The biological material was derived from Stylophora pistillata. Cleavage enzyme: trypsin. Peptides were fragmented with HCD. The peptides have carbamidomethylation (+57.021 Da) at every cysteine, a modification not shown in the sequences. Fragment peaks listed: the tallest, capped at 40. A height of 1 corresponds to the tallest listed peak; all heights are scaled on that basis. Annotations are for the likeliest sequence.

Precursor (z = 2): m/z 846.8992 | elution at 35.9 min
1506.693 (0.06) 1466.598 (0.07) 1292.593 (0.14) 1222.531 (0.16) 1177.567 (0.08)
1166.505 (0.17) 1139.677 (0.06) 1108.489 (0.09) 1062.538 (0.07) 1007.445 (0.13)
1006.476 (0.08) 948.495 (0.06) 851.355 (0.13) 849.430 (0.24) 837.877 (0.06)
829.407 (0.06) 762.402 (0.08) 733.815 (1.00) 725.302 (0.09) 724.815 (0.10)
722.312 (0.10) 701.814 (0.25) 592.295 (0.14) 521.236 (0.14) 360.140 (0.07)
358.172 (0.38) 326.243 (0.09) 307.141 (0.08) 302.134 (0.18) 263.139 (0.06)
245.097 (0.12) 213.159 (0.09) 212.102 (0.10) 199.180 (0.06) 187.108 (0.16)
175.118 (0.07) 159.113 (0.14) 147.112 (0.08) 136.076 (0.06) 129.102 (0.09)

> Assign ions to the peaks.
y14++ (733.815), y14-CH4SO++ (701.814), ETA internal (302.134), y12 (1222.531), y10 (1007.445), y8 (851.355), y7 (722.312), y14-H2O++ (724.815), y1-H2O (129.102), y14-NH3++ (725.302), y11 (1108.489), y1 (147.112), y2 (307.141), a2 (199.180)

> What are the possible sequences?
LLPM(ox)NTGVEGGETACK
Estimated probability: 99%

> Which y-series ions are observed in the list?
y1, y2, y7, y8, y10, y11, y12 and y14.

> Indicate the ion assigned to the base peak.
The ion observed at m/z 733.815 is y14++. It represents the last 14 residues (PMNTGVEGGETACK), charge 2+.

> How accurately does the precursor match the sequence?
Compared with the calculated m/z (846.9002), the error amounts to -1.2 ppm.

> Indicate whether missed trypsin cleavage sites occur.
None present.